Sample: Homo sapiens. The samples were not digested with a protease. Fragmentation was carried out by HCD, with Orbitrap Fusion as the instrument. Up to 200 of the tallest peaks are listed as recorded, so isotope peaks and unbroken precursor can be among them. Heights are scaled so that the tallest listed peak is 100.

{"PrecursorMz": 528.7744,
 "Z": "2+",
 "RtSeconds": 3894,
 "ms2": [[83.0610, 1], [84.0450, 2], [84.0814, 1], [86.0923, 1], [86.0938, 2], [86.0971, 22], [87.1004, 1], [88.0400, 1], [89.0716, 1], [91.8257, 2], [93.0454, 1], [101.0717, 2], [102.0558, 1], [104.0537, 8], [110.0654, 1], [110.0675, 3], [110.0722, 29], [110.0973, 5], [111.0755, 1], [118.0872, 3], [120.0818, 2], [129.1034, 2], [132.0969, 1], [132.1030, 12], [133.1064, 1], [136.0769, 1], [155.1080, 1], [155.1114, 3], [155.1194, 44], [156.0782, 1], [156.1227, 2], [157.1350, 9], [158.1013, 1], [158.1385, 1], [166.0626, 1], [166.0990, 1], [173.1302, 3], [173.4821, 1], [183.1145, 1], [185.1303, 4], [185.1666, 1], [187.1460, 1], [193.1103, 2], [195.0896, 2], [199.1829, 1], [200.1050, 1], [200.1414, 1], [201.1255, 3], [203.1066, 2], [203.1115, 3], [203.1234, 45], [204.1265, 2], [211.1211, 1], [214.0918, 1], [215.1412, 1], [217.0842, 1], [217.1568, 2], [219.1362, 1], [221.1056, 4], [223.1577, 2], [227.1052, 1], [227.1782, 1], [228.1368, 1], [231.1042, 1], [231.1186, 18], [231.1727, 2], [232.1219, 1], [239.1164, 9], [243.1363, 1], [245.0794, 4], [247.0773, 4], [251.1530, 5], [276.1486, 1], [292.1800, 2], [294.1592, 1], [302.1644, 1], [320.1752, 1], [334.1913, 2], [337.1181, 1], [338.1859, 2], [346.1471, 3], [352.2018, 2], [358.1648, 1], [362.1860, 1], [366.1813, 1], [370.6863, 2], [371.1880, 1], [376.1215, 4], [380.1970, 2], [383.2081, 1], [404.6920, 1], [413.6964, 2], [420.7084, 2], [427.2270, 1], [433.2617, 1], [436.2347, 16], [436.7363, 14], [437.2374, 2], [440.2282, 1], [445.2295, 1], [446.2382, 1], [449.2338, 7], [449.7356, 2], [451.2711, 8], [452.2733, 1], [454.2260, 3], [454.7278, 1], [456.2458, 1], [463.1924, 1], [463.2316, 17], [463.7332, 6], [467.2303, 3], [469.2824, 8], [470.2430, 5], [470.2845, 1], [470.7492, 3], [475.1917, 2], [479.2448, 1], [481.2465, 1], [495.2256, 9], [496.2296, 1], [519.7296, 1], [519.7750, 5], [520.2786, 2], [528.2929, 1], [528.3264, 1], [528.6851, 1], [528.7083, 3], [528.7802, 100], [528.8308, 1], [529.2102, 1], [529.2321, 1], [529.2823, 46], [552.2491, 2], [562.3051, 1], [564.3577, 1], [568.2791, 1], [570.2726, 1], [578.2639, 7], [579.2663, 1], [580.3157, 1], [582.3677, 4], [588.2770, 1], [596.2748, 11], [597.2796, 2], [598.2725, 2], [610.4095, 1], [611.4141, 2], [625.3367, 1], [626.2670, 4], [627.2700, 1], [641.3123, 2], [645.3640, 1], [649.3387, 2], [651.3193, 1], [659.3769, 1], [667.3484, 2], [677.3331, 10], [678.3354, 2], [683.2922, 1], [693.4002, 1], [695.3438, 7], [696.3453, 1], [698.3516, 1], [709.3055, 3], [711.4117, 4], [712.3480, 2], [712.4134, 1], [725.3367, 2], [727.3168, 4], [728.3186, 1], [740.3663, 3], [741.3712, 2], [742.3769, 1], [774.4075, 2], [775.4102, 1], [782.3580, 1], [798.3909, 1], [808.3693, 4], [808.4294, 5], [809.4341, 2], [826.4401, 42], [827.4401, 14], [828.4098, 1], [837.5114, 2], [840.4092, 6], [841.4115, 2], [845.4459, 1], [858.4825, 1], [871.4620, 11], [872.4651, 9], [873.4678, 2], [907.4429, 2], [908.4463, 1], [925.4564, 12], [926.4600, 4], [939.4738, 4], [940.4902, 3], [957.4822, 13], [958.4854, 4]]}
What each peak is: 132.1030: y1 | 231.1727: y2 | 469.2824: y4 | 582.3677: y5 | 711.4117: y6 | 826.4401: y7 | 957.4822: y8 | 479.2448: y8^2+ | 231.1186: b2 | 346.1471: b3 | 475.1917: b4 | 588.2770: b5 | 725.3367: b6 | 413.6964: b7^2+ | 925.4564: b8 | 463.2316: b8^2+ | 451.2711: y4-H2O | 564.3577: y5-H2O | 693.4002: y6-H2O | 808.4294: y7-H2O | 939.4738: y8-H2O | 470.2430: y8-H2O^2+ | 808.3693: b7-H2O | 404.6920: b7-H2O^2+ | 907.4429: b8-H2O | 454.2260: b8-H2O^2+ | 203.1234: a2 | 519.7750: precursor-H2O^2+ | 528.7802: precursor^2+ | 173.1302: internal-TV-CO | 183.1145: internal-TV-H2O | 201.1255: internal-TV | 211.1211: internal-HT-CO | 215.1412: internal-EI-CO | 217.0842: internal-DE-CO | 221.1056: internal-HT-H2O | 223.1577: internal-IH-CO | 239.1164: internal-HT | 243.1363: internal-EI | 245.0794: internal-DE | 247.0773: internal-MD | 251.1530: internal-IH | 320.1752: internal-HTV-H2O | 334.1913: internal-IHT-H2O | 338.1859: internal-HTV | 352.2018: internal-IHT | 358.1648: internal-DEI | 362.1860: internal-EIH-H2O | 376.1215: internal-MDE | 380.1970: internal-EIH | 481.2465: internal-EIHT | 495.2256: internal-DEIH | 84.0450: imm. E-H2O | 86.0971: imm. L/I | 88.0400: imm. D | 102.0558: imm. E | 104.0537: imm. M | 110.0722: imm. H | 87.1004: imm. L/I isotope | 111.0755: imm. H isotope | 133.1064: y1 isotope | 204.1265: a2 isotope | 232.1219: b2 isotope | 452.2733: y4-H2O isotope | 454.7278: b8-H2O^2+ isotope | 463.7332: b8^2+ isotope | 470.2845: y4 isotope | 470.7492: y8-H2O^2+ isotope | 496.2296: internal-DEIH isotope | 520.2786: precursor-H2O^2+ isotope | 712.4134: y6 isotope | 809.4341: y7-H2O isotope | 827.4401: y7 isotope | 908.4463: b8-H2O isotope | 926.4600: b8 isotope | 958.4854: y8 isotope
Proposed peptides:
  VMDEIHTVL [near certain, 99%]
PTMs: none
Chemical formula: C46H77N11O15S
Calculated monoisotopic mass: 1055.5321 Da
Mass error: +2.0 ppm
Share of listed intensity explained: 58%
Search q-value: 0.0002